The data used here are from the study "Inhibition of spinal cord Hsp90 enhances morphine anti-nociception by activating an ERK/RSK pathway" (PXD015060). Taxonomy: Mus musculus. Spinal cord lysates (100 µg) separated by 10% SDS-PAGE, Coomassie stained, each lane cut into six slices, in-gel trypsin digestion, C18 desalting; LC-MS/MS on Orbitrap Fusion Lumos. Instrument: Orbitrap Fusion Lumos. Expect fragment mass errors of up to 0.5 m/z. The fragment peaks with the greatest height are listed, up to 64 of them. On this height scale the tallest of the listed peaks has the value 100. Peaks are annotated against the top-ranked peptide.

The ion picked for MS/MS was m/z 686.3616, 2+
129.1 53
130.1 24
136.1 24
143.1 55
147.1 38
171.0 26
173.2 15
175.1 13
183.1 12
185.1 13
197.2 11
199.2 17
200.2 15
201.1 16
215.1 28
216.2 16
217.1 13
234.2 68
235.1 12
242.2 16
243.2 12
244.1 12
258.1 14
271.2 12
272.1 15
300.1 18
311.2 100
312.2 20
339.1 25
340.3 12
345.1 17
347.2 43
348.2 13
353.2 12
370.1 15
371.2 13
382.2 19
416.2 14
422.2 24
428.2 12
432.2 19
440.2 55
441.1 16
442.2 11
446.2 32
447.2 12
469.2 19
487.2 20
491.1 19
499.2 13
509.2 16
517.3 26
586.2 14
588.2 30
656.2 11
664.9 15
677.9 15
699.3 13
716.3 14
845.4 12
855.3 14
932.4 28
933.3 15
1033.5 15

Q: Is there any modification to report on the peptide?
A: Yes, the peptide bears ammonia loss on the N-terminus.

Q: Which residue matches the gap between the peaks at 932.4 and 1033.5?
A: The gap comes to 101.1. The residue that fits is threonine (T), residue mass 101.0.

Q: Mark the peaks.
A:
* 147.1 = y1
* 234.2 = y2
* 347.2 = y3
* 446.2 = y4
* 517.3 = y5
* 588.2 = y6
* 716.3 = y7
* 845.4 = y8
* 932.4 = y9
* 1033.5 = y10
* 339.1 = b4
* 440.2 = b5
* 656.2 = b7
* 855.3 = b9
* 129.1 = y1-18
* 699.3 = y7-17
* 422.2 = b5-18
* 509.2 = b6-18
* 311.2 = a4
* 499.2 = a6
* 441.1 = b5 iso1
* 447.2 = y4 iso1
* 933.3 = y9 iso1

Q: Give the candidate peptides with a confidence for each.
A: (-nh3)-QGGITSEQAAVISK, probability 99%

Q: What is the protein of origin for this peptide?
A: COMM domain-containing protein 1 (Commd1, Q8K4M5), residues 82 to 95.

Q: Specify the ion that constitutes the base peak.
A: The peak at m/z 311.2 is assigned to a4, which represents the first 4 residues (QGGI), charge 1+, minus CO.

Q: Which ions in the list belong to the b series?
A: b4, b5, b7 and b9.